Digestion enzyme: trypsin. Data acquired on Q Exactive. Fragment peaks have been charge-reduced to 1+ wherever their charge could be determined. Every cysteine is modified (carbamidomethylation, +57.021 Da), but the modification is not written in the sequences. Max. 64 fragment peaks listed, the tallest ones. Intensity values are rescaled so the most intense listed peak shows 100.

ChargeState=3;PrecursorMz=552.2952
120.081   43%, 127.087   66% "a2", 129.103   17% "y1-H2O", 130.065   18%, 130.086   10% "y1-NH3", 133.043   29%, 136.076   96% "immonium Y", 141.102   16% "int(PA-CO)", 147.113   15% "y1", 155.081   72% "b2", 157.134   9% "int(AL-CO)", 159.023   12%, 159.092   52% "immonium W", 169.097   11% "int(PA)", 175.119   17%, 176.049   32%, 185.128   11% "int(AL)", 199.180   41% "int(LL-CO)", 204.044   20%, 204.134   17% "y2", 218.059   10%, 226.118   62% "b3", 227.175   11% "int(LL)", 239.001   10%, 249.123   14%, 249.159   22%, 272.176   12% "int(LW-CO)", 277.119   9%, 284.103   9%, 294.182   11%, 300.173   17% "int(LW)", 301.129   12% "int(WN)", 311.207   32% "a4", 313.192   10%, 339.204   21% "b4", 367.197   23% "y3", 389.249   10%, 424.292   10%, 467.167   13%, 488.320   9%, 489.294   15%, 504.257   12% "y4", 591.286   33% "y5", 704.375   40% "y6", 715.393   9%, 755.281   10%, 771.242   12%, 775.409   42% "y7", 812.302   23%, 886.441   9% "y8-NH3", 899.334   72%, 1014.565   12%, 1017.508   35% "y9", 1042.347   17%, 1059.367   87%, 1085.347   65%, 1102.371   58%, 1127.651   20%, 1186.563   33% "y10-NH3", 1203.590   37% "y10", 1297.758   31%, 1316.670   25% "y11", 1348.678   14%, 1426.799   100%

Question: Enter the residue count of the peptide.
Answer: The peptide has 15 residues.

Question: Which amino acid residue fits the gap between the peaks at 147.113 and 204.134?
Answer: Here the gap is 57.021, a match for glycine (G) with its residue mass of 57.021.

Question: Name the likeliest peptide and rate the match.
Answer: GPALLWNQALSHYGK (confidence 0.99)

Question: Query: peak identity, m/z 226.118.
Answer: What appears at m/z 226.118 is b3, namely the first 3 residues (GPA), charge 1+.